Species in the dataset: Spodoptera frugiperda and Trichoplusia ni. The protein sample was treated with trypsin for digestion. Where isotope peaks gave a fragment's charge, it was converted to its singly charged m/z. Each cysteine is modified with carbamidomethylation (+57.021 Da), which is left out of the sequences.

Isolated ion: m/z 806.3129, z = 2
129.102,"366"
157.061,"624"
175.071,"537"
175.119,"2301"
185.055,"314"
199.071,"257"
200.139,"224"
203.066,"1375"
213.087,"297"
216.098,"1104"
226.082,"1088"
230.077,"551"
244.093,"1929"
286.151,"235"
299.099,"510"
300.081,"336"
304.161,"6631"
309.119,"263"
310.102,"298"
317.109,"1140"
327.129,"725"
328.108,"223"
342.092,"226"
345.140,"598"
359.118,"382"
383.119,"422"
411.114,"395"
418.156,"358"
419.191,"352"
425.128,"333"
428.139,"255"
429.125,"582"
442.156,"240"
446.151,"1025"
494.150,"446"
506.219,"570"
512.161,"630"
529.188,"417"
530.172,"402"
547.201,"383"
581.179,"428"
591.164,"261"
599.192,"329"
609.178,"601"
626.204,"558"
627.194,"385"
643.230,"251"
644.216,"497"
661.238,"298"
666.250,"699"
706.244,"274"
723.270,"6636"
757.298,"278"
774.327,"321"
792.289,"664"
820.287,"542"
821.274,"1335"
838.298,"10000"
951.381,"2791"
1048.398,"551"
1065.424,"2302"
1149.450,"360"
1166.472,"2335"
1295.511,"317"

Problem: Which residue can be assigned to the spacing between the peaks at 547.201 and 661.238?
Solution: The residue mass of asparagine (N) is 114.043, which matches the gap of 114.037.

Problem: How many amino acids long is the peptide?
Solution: 14 residues long.

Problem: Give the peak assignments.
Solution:
- 175.119: y(1)
- 304.161: y(2)
- 419.191: y(3)
- 506.219: y(4)
- 666.250: y(5)
- 723.270: y(6)
- 838.298: y(7)
- 951.381: y(8)
- 1065.424: y(9)
- 1166.472: y(10)
- 1295.511: y(11)
- 203.066: b(2)
- 317.109: b(3)
- 446.151: b(4)
- 547.201: b(5)
- 661.238: b(6)
- 774.327: b(7)
- 286.151: y(2)-H2O
- 706.244: y(6)-NH3
- 820.287: y(7)-H2O
- 821.274: y(7)-NH3
- 1048.398: y(9)-NH3
- 1149.450: y(10)-NH3
- 185.055: b(2)-H2O
- 299.099: b(3)-H2O
- 300.081: b(3)-NH3
- 428.139: b(4)-H2O
- 429.125: b(4)-NH3
- 529.188: b(5)-H2O
- 530.172: b(5)-NH3
- 643.230: b(6)-H2O
- 644.216: b(6)-NH3
- 757.298: b(7)-NH3
- 175.071: a(2)
- 418.156: a(4)
- 216.098: internal TN
- 226.082: internal NE-H2O
- 230.077: internal DN
- 244.093: internal NE
- 327.129: internal NET-H2O
- 345.140: internal NET
- 359.118: internal DNE

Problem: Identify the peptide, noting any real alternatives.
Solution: {"SDNETNIN(+0.98)GCSDER": "almost certain"}